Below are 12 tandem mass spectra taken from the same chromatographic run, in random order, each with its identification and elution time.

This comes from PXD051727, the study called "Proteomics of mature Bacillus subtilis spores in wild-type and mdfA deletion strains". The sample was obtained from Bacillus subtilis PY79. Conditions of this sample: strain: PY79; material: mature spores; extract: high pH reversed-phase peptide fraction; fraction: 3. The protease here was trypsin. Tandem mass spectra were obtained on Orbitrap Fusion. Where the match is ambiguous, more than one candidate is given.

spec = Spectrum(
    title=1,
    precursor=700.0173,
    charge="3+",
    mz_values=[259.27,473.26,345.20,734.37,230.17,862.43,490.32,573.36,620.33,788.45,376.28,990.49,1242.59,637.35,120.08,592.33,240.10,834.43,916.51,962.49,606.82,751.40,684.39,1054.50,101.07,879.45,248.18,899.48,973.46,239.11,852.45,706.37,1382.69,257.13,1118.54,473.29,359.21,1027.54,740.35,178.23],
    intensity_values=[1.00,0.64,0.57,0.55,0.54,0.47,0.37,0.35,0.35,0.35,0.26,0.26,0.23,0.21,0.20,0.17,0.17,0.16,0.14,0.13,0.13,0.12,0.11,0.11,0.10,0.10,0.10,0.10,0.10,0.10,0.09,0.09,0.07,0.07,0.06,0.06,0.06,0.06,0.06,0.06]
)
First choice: [TMT6plex]-DQFNQQQQSQM[Oxidation]NK[TMT6plex] (almost certain)
Labelled peaks: 101.07: immonium Q | 120.08: immonium F | 230.17: cleaved tag | 257.13: internal-QQ | 345.20: b1 | 376.28: y1 | 473.26: b2 | 473.29: y2-NH3 | 490.32: y2 | 573.36: y3-CH4SO | 592.33: a3 | 620.33: b3 | 637.35: y3 | 706.37: a4 | 734.37: b4 | 788.45: y5-CH4SO | 834.43: y5-H2O | 852.45: y5 | 862.43: b5 | 916.51: y6-CH4SO | 962.49: y6-H2O | 973.46: b6-NH3 | 990.49: b6 | 1118.54: b7
Recorded at 23.3 min

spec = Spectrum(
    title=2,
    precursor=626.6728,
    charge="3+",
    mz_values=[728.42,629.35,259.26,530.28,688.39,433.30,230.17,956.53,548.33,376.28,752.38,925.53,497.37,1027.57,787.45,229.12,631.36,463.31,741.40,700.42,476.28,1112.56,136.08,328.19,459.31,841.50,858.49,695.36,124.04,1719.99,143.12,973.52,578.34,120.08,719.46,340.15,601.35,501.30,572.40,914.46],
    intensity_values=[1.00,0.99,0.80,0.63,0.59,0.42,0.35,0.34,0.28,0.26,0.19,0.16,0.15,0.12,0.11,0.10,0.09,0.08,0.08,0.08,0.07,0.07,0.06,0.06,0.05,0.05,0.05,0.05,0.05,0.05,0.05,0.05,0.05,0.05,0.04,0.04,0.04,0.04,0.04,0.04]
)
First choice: [TMT6plex]-GGADVVIDAVGM[Oxidation]DGK[TMT6plex] (almost certain)
Labelled peaks: 229.12: internal-ID | 230.17: cleaved tag | 328.19: internal-VID | 376.28: y1 | 433.30: y2 | 530.28: b4 | 548.33: y3 | 601.35: a5 | 629.35: b5 | 631.36: y4-CH4SO | 688.39: y5-CH4SO | 695.36: y4 | 700.42: a6 | 728.42: b6 | 752.38: y5 | 787.45: y6-CH4SO | 841.50: b7 | 858.49: y7-CH4SO | 956.53: b8 | 973.52: y8-CH4SO | 1027.57: b9
Recorded at 64.5 min

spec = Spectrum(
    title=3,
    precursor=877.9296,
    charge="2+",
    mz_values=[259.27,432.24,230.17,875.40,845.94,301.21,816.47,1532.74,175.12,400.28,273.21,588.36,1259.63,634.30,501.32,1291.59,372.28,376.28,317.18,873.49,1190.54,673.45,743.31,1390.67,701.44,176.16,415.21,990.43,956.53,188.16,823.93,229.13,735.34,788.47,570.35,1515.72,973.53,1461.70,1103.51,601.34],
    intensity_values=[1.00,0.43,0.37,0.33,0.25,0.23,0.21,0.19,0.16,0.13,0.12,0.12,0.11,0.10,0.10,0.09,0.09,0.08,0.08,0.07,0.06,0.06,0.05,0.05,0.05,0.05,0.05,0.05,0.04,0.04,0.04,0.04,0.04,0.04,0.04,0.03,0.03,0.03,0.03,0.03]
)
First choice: [TMT6plex]-AVTSIDGM[Oxidation]TSDWAR (almost certain)
Labelled peaks: 175.12: y1 | 229.13: y2-NH3 | 230.17: cleaved tag | 273.21: a1 | 301.21: b1 | 372.28: a2 | 400.28: b2 | 415.21: y3-NH3 | 432.24: y3 | 501.32: b3 | 570.35: b4-H2O | 588.36: b4 | 634.30: y5 | 673.45: a5 | 701.44: b5 | 735.34: y6 | 788.47: a6 | 816.47: b6 | 845.94: prec-CH4SO²⁺ | 873.49: b7 | 875.40: y8-CH4SO | 956.53: b8-CH4SO | 990.43: y9-CH4SO | 1103.51: y10-CH4SO | 1190.54: y11-CH4SO | 1259.63: b11-CH4SO | 1291.59: y12-CH4SO | 1390.67: y13-CH4SO
Recorded at 51.2 min

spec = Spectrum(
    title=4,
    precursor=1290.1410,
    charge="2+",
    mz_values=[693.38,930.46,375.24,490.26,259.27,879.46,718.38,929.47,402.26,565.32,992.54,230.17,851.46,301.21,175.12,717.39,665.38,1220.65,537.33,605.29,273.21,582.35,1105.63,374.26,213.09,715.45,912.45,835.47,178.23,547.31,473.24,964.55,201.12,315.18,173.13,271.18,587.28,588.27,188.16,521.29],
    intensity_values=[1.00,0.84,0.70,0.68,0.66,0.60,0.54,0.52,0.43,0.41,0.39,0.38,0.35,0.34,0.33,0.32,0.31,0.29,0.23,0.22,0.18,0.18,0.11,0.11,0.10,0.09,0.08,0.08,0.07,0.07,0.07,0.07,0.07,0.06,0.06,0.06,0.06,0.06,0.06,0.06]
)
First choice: [TMT6plex]-ATYQWLIDISDDPDLNDSLR (almost certain)
Labelled peaks: 173.13: internal-IS-CO | 175.12: y1 | 201.12: internal-IS | 213.09: internal-DP | 230.17: cleaved tag | 271.18: y2-NH3 | 273.21: a1 | 301.21: b1 | 374.26: a2 | 375.24: y3 | 402.26: b2 | 473.24: y4-NH3 | 490.26: y4 | 537.33: a3 | 547.31: b3-H2O | 565.32: b3 | 587.28: y5-NH3 | 665.38: a4 | 693.38: b4 | 717.39: y6 | 851.46: a5 | 879.46: b5 | 912.45: y8-NH3 | 929.47: y8 | 964.55: a6 | 992.54: b6 | 1105.63: b7 | 1220.65: b8
Recorded at 101.2 min

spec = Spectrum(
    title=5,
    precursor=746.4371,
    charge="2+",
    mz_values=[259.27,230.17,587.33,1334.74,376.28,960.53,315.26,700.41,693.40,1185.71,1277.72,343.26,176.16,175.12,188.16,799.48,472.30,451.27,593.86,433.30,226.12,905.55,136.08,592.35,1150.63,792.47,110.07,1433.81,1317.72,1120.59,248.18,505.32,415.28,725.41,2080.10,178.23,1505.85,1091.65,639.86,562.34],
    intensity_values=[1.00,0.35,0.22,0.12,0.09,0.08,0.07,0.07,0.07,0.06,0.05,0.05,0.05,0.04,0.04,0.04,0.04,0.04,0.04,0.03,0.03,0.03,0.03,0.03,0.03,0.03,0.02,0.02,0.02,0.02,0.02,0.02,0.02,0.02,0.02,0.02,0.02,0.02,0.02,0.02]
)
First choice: [TMT6plex]-IEDIVTSEK[TMT6plex] (almost certain)
Labelled peaks: 230.17: cleaved tag | 315.26: a1 | 343.26: b1 | 376.28: y1 | 472.30: b2 | 505.32: y2 | 587.33: b3 | 592.35: y3 | 693.40: y4 | 700.41: b4 | 792.47: y5 | 799.48: b5 | 905.55: y6
Recorded at 62.8 min

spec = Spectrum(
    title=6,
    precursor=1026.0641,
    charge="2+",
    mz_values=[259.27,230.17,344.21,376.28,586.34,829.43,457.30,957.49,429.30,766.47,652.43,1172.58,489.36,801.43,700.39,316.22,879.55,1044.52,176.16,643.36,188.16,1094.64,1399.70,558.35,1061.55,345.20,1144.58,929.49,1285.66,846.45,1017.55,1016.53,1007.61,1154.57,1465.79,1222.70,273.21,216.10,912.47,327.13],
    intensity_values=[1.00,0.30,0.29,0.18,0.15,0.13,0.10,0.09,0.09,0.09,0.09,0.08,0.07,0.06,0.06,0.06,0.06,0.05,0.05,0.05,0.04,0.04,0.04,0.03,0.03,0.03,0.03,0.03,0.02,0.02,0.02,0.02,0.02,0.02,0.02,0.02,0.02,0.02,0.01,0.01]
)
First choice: [TMT6plex]-NIEGGEQSQLNYLK[TMT6plex] (almost certain)
Labelled peaks: 216.10: internal-QS | 230.17: cleaved tag | 316.22: a1 | 344.21: b1 | 376.28: y1 | 429.30: a2 | 457.30: b2 | 489.36: y2 | 558.35: a3 | 586.34: b3 | 643.36: b4 | 652.43: y3 | 700.39: b5 | 766.47: y4 | 801.43: a6 | 829.43: b6 | 879.55: y5 | 929.49: a7 | 957.49: b7 | 1007.61: y6 | 1016.53: a8 | 1017.55: prec-NH3²⁺ | 1044.52: b8 | 1094.64: y7 | 1144.58: a9 | 1154.57: b9-H2O | 1172.58: b9 | 1222.70: y8 | 1285.66: b10 | 1399.70: b11 | 1465.79: y11
Recorded at 60.6 min

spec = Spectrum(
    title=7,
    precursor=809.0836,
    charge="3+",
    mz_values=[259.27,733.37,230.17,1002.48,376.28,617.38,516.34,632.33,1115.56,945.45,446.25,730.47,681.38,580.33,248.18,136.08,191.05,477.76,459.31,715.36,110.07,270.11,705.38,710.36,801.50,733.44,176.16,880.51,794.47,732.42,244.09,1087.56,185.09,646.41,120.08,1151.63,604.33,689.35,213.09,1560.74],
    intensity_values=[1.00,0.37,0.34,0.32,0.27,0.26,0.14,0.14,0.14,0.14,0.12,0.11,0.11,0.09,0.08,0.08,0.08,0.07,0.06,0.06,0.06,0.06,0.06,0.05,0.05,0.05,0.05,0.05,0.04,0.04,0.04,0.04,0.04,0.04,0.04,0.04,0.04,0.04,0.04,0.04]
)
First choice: [TMT6plex]-SEWTPDGITTNEAITGM[Oxidation]K[TMT6plex] (almost certain)
Labelled peaks: 230.17: cleaved tag | 270.11: internal-PDG | 376.28: y1 | 446.25: b2 | 459.31: y2-CH4SO | 516.34: y3-CH4SO | 580.33: y3 | 604.33: a3 | 617.38: y4-CH4SO | 632.33: b3 | 681.38: y4 | 705.38: a4 | 715.36: b4-H2O | 730.47: y5-CH4SO | 733.37: b4 | 794.47: y5 | 801.50: y6-CH4SO | 945.45: b6 | 1002.48: b7 | 1087.56: a8 | 1115.56: b8 | 1560.74: b12
Recorded at 69.7 min

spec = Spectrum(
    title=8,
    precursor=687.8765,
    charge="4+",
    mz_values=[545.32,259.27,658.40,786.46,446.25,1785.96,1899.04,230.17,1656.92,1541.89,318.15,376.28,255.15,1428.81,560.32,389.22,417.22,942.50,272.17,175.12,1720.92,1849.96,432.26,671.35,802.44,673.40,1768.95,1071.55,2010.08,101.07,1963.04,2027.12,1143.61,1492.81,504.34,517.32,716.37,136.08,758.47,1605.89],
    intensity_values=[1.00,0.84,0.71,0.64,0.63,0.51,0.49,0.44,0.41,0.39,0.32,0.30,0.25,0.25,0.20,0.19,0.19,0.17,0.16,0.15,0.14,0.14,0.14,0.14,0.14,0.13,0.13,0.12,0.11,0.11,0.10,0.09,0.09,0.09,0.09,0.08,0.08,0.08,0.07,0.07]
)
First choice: [TMT6plex]-TDVLQLEDLK[TMT6plex]EGM[Oxidation]ELQGTVR (almost certain)
Labelled peaks: 101.07: immonium Q | 175.12: y1 | 230.17: cleaved tag | 432.26: y4 | 446.25: b2 | 517.32: a3 | 545.32: b3 | 560.32: y5 | 658.40: b4 | 673.40: y6 | 758.47: a5 | 786.46: b5 | 802.44: y7 | 942.50: y9-CH4SO | 1071.55: y10-CH4SO | 1143.61: b8 | 1428.81: y11-CH4SO | 1492.81: y11 | 1541.89: y12-CH4SO | 1605.89: y12 | 1656.92: y13-CH4SO | 1720.92: y13 | 1785.96: y14-CH4SO | 1849.96: y14 | 1899.04: y15-CH4SO | 1963.04: y15 | 2027.12: y16-CH4SO
Recorded at 85.1 min

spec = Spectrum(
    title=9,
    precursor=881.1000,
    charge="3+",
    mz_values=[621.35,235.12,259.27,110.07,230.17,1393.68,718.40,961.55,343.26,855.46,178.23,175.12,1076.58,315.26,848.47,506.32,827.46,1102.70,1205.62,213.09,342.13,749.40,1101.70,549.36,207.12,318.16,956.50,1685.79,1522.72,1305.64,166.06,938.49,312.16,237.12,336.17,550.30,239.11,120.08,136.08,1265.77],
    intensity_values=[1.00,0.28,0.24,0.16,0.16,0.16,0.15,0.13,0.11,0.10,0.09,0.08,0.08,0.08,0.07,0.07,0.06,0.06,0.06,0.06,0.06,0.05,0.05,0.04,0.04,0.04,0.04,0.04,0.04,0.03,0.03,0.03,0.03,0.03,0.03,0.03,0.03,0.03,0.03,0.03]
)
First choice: [TMT6plex]-IYDPHTYEGMEDLVQAFVER (highly likely) or [TMT6plex]-IYDPHTYEGMEDLVAQFVER (less likely)
Labelled peaks for the first candidate: 110.07: immonium H | 120.08: immonium F | 136.08: immonium Y | 175.12: y1 | 207.12: internal-PH-CO | 213.09: internal-DP | 230.17: cleaved tag | 235.12: internal-PH | 239.11: internal-HT | 315.26: a1 | 318.16: internal-PHT-H2O | 336.17: internal-PHT | 343.26: b1 | 506.32: b2 | 550.30: y4 | 621.35: b3 | 718.40: b4 | 749.40: y6 | 827.46: a5 | 848.47: y7 | 855.46: b5 | 938.49: b6-H2O | 956.50: b6 | 961.55: y8 | 1076.58: y9 | 1205.62: y10 | 1305.64: b9 | 1393.68: y12 | 1522.72: y13 | 1685.79: y14
Recorded at 107.3 min

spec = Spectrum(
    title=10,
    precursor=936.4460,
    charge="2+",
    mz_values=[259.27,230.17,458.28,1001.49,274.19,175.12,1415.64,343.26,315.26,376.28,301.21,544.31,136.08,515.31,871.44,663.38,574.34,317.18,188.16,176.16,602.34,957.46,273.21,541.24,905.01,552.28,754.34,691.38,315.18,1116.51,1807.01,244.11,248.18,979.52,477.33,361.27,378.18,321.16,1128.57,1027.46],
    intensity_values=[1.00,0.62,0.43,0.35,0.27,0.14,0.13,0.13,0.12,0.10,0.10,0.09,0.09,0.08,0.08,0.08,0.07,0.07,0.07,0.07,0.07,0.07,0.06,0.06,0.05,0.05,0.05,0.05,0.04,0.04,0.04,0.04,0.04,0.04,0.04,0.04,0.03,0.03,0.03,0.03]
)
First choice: [TMT6plex]-AWGFPSQDSDYDVR (almost certain)
Labelled peaks: 136.08: immonium Y | 175.12: y1 | 230.17: cleaved tag | 273.21: a1 | 274.19: y2 | 301.21: b1 | 544.31: b3 | 552.28: y4 | 663.38: a4 | 691.38: b4 | 754.34: y6
Recorded at 70.4 min

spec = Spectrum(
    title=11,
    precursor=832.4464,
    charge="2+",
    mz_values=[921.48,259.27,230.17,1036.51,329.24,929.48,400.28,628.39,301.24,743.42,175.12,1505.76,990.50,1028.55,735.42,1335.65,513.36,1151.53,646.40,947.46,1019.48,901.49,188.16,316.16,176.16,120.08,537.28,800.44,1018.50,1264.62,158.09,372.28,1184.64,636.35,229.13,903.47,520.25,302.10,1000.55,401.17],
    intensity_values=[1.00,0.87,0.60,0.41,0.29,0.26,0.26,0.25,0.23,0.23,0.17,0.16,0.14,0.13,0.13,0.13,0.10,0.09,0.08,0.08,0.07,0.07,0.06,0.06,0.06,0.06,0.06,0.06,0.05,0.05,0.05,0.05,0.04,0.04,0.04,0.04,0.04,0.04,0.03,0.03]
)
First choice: [TMT6plex]-VALDDGEVVGFSAR (almost certain)
Labelled peaks: 120.08: immonium F | 158.09: y1-NH3 | 175.12: y1 | 229.13: y2-NH3 | 230.17: cleaved tag | 301.24: a1 | 302.10: internal-DGE | 316.16: y3-NH3 | 329.24: b1 | 372.28: a2 | 400.28: b2 | 401.17: internal-LDDG | 513.36: b3 | 520.25: y5-NH3 | 537.28: y5 | 628.39: b4 | 636.35: y6 | 735.42: y7 | 743.42: b5 | 800.44: b6 | 901.49: a7 | 903.47: y9-H2O | 921.48: y9 | 929.48: b7 | 1000.55: a8 | 1018.50: y10-H2O | 1019.48: y10-NH3 | 1028.55: b8 | 1036.51: y10 | 1151.53: y11 | 1184.64: b10 | 1264.62: y12 | 1335.65: y13
Recorded at 66.9 min

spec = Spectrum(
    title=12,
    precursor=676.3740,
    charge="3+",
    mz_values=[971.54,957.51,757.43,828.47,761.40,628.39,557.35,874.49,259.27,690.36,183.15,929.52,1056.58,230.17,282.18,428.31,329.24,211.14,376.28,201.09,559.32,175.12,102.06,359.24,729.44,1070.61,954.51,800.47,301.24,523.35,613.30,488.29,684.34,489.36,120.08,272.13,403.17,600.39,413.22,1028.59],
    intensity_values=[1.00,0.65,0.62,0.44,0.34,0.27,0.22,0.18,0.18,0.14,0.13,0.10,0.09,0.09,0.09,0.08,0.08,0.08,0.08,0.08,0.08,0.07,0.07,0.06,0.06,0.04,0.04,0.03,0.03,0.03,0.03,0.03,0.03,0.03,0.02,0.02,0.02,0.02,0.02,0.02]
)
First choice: [TMT6plex]-VVEAEAEVPLAMAEALR (almost certain)
Labelled peaks: 102.06: immonium E | 175.12: y1 | 183.15: internal-PL-CO | 201.09: internal-EA | 211.14: internal-PL | 230.17: cleaved tag | 272.13: internal-AEA | 282.18: internal-PLA | 301.24: a1 | 329.24: b1 | 359.24: y3 | 403.17: internal-AMAE | 413.22: internal-PLAM | 428.31: b2 | 488.29: y4 | 557.35: b3 | 559.32: y5 | 600.39: a4 | 613.30: internal-PLAMAE | 628.39: b4 | 690.36: y6 | 729.44: a5 | 757.43: b5 | 761.40: y7 | 800.47: a6 | 828.47: b6 | 874.49: y8 | 929.52: a7 | 954.51: y9-NH3 | 957.51: b7 | 971.54: y9 | 1028.59: a8 | 1056.58: b8 | 1070.61: y10
Recorded at 98.5 min